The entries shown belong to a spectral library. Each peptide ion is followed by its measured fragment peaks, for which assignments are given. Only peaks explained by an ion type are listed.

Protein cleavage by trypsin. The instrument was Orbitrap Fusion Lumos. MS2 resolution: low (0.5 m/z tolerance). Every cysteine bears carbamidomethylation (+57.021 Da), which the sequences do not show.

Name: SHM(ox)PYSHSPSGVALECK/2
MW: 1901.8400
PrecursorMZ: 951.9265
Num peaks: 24
129.10 106 y1-H2O
147.22 119 y1
197.21 136 a2
225.22 999 b2
289.17 110 y2-H2O
290.25 170 y2-NH3
307.21 504 y2
354.16 133 b3-H2O
372.23 726 b3
418.22 161 y3-H2O
436.22 184 y3
593.05 171 y11²⁺ or b11²⁺
620.31 121 y5
636.47 97 y12²⁺
719.38 92 y6 or b6
766.51 117 y14²⁺
776.43 162 y7
799.12 106 b15²⁺
840.08 275 y15²⁺
879.23 370 b16²⁺
908.42 183 y16²⁺
960.43 433 y9
1047.53 137 y10
1531.80 121 y14
Confidence in the match: 0.99

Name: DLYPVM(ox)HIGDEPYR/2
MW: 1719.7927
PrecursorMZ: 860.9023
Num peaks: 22
110.20 66 immonium H
136.17 999 immonium Y
175.16 129 y1
201.07 492 a2
229.20 390 b2
392.34 79 b3
417.24 61 y3-H2O
435.28 387 y3
489.26 67 b4
560.50 48 a5
564.25 522 y4
567.60 142 y9²⁺
665.33 572 y11²⁺
736.38 610 y6
746.90 72 y12²⁺
849.44 218 y7
852.03 56 precursor-H2O²⁺
986.49 322 y8
987.42 95 y8 iso1
1042.56 62 b9
1133.40 76 y9
1329.68 106 y11
Confidence in the match: 0.99